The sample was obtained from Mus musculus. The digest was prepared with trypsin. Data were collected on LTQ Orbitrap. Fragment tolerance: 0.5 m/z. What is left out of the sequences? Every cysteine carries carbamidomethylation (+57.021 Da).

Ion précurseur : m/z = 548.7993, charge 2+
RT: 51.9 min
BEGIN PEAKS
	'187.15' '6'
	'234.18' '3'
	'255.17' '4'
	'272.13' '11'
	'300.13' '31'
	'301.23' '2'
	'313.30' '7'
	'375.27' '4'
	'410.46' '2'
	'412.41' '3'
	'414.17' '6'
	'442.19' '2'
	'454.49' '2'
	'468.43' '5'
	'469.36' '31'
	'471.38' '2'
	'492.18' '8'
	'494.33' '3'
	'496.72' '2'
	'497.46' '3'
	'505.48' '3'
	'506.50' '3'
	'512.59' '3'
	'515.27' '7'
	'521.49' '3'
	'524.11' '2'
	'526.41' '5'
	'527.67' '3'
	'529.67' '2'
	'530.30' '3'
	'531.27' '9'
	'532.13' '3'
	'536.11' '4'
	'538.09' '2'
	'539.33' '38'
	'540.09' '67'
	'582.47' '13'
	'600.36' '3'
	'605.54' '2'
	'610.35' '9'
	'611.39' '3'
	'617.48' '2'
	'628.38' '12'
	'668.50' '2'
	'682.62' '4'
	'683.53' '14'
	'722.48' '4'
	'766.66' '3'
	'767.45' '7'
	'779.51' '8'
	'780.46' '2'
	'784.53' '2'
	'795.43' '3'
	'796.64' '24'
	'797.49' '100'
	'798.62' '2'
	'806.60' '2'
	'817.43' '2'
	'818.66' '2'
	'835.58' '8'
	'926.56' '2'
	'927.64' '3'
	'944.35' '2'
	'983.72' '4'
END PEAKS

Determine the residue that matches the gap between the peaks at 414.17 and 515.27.
Peak-to-peak difference 101.10; matches threonine (T), residue mass 101.05.

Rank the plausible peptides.
LWNTLGVCK[+6.0201]
Chance of being right: 0.99

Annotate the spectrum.
313.30: y2+; 412.41: y3+; 469.36: y4+; 582.47: y5+; 683.53: y6+; 797.49: y7+; 983.72: y8+; 492.18: y8++; 300.13: b2+; 414.17: b3+; 515.27: b4+; 628.38: b5+; 784.53: b7+; 779.51: y7-H2O+; 497.46: b4-H2O+; 610.35: b5-H2O+; 767.45: b7-NH3+; 926.56: b8-H2O+; 927.64: b8-NH3+; 272.13: a2+; 540.09: parent-H2O++; 798.62: y7+ M+1